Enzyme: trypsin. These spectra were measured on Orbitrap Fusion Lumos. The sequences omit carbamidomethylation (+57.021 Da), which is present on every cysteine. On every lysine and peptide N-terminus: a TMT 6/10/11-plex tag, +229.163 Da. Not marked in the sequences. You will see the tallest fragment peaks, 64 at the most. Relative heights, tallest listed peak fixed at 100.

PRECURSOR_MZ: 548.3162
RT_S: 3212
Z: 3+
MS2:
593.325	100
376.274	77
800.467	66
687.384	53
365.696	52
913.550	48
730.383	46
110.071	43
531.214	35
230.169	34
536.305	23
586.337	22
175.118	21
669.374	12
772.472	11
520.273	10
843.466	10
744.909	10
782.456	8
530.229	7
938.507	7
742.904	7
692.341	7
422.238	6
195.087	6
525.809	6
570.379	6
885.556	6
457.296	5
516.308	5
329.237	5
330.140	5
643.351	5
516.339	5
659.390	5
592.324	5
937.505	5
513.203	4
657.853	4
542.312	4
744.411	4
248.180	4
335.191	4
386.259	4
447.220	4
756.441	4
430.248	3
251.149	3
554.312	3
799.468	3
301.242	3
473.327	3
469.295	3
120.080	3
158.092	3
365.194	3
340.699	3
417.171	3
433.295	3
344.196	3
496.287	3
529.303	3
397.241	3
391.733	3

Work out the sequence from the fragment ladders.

Taking the precursor at m/z 548.3162 with its charge of 3+, we get a neutral mass of 1641.927 Da.

y series from the C-terminal end, starting value H2O + H+ (19.018):
y1 376.274: +357.256 = K(+229.16)
y2 536.305: +160.031 = C(+57.02)
y3 593.325: +57.020 = G
y4 730.383: +137.058 = H
y5 843.466: +113.083 = L/I
Remaining mass between the last y ion and MH+: 799.47 = a gap, left open

b series, N-terminal residue first, counted from a proton (1.007):
b1 329.237: +328.230 = V with the terminal +229.16
b2 386.259: +57.022 = G
b3 457.296: +71.037 = A
b4 586.337: +129.041 = E
b5 687.384: +101.047 = T
b6 800.467: +113.083 = L/I
b7 913.550: +113.083 = L/I

Answer: the peptide is VGAETLLHGCK, with calculated mass 1641.928 Da. These steps cannot tell L from I.

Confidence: very high
Ion assignments:
* 110.071 = imm. H
* 195.087 = internal-HG
* 230.169 = cleaved tag
* 251.149 = internal-LH
* 301.242 = a1
* 329.237 = b1
* 365.696 = y4 2+
* 376.274 = y1
* 386.259 = b2
* 422.238 = y5 2+
* 457.296 = b3
* 525.809 = b8 2+
* 529.303 = y7 2+
* 536.305 = y2
* 542.312 = p-H2O 3+
* 586.337 = b4
* 593.325 = y3
* 657.853 = y10 2+
* 659.390 = a5
* 669.374 = b5-H2O
* 687.384 = b5
* 730.383 = y4
* 772.472 = a6
* 782.456 = b6-H2O
* 800.467 = b6
* 843.466 = y5
* 885.556 = a7
* 913.550 = b7